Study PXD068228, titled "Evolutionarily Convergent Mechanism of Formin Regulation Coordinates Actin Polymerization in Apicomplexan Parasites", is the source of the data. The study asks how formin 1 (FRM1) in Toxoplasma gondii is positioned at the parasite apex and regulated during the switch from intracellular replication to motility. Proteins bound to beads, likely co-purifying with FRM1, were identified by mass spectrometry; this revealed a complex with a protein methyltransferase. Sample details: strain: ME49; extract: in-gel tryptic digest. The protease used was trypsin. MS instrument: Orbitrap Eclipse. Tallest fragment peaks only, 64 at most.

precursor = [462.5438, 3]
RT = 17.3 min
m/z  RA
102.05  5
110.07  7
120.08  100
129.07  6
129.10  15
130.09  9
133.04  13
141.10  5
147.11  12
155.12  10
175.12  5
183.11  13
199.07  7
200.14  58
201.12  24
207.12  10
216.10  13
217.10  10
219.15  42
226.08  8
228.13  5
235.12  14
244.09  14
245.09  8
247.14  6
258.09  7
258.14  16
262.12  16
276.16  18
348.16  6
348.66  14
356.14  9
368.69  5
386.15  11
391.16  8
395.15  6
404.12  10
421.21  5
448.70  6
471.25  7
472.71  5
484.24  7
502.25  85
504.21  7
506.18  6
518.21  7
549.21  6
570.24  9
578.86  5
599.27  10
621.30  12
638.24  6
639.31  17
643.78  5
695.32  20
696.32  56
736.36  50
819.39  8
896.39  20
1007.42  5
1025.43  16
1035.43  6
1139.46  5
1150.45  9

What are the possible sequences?
VFNEC[Carbamidomethyl]PHPEEK
Assignment confidence: 99%

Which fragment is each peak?
imm. E: 102.05
imm. H: 110.07
imm. F: 120.08
y1-H2O: 129.10
y1-NH3: 130.09
imm. C(cam): 133.04
y1: 147.11
PH-CO internal: 207.12
NE-CO internal: 216.10
a2: 219.15
NE-H2O internal: 226.08
PH internal: 235.12
NE internal: 244.09
b2: 247.14
C[Carbamidomethyl]P internal: 258.09
y2-H2O: 258.14
FN internal: 262.12
y2: 276.16
PEE internal: 356.14
y6^2+: 368.69
FNE internal: 391.16
C[Carbamidomethyl]PH internal: 395.15
NEC[Carbamidomethyl] internal: 404.12
y7^2+: 448.70
y4-H2O: 484.24
y4: 502.25
y8-H2O^2+: 504.21
y9^2+: 570.24
y5-H2O: 621.30
y5: 639.31
y10^2+: 643.78
y6: 736.36
y7: 896.39
y8-H2O: 1007.42
y8: 1025.43
y9: 1139.46

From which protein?
NADH:ubiquinone reductase (non-electrogenic) (TGME49_288830, S8EWS1), residues 566 to 576.

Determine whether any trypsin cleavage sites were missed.
No missed sites.

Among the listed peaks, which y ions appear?
y1, y2, y4, y5, y6, y7, y8, y9 and y10.